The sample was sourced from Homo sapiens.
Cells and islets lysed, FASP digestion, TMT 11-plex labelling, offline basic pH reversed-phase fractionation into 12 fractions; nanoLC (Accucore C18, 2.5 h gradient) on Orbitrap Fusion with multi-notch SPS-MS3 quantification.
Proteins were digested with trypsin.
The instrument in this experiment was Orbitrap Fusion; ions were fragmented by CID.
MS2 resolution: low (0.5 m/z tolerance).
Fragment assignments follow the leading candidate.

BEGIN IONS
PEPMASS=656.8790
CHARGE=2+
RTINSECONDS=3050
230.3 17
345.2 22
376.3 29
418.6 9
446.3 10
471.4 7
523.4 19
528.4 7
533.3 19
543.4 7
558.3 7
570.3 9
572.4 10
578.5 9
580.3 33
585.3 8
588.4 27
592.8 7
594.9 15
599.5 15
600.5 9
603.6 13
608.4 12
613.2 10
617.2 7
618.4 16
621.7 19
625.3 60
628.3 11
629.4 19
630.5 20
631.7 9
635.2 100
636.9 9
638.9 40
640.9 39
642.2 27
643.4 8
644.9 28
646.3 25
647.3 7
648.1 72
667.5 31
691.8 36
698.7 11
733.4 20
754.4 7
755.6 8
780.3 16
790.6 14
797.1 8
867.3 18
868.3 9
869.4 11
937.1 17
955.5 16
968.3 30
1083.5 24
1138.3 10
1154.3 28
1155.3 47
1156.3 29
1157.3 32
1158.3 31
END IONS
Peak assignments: {"prec-H2O++": 648.1, "y3": 580.3, "y4": 667.5, "y7": 968.3, "y1": 376.3, "b4": 646.3, "b1": 345.2, "b5": 733.4, "b3": 533.3, "y2": 523.4, "y6": 867.3, "y5": 780.3, "b6": 790.6, "b4-H2O": 628.3, "b2": 446.3, "y6 isotope": 868.3, "b4 isotope": 647.3}
Interpretation: (+229.16)-DTSLSGFK(+229.16) - 0.99
Modifications: a TMT 6/10/11-plex tag on the N-terminus and a TMT 6/10/11-plex tag on K8 | Chemical formula: C53[13C]8H99N11[15N]2O18 | Share of listed intensity explained: 30% | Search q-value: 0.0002 | Source protein: Solute carrier family 12 member 7 (SLC12A7, Q9Y666) | Location: 995-1002 | Organism: Homo sapiens | Residues the ladder does not order: none